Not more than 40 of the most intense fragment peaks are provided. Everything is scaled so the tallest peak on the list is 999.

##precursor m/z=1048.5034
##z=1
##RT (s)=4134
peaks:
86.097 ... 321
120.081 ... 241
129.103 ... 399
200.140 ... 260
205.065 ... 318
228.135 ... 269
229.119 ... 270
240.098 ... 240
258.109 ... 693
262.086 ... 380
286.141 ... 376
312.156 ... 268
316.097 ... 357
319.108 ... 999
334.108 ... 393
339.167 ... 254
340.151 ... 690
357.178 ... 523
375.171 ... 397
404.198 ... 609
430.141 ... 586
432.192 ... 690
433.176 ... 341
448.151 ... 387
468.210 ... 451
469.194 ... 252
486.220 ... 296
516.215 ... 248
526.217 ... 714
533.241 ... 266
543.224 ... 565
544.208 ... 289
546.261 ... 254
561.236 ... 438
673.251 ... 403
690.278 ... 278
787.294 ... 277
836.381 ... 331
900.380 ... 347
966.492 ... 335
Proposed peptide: QEVEGM(+15.99)NIL
ID confidence: 0.99
Formula: C43H73N11O17S; Monoisotopic mass: 1047.4907 Da; Intensity explained: 55%; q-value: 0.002; Taxon: Homo sapiens; Measured neutral mass: 1047.496 Da; Residues whose order the peaks leave open: Q1-E2, G5-M6, N7-L9
Identified fragments: {"258.109": "b2+", "357.178": "b3+", "486.220": "b4+", "690.278": "b6+", "546.261": "y5-NH3+", "468.210": "b4-H2O+", "469.194": "b4-NH3+", "526.217": "b5-NH3+", "673.251": "b6-NH3+", "787.294": "b7-NH3+", "900.380": "b8-NH3+", "286.141": "int VEG", "316.097": "int EGM(+15.99)-H2O", "319.108": "int GM(+15.99)N", "334.108": "int EGM(+15.99)", "375.171": "int M(+15.99)NI", "432.192": "int GM(+15.99)NI", "433.176": "int VEGM(+15.99)", "448.151": "int EGM(+15.99)N", "86.097": "imm L/I"}

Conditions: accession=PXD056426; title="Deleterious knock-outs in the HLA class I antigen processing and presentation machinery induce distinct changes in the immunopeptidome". The biological source of the sample is Homo sapiens. Conditions of this sample: strain: HAP1; material: cultured cells; extract: HLA class I immunopeptides (W6/32 immunoprecipitation). The spectra come from peptides that were not subjected to protease digestion. MS2 spectra: HCD, acquired on Q Exactive HF.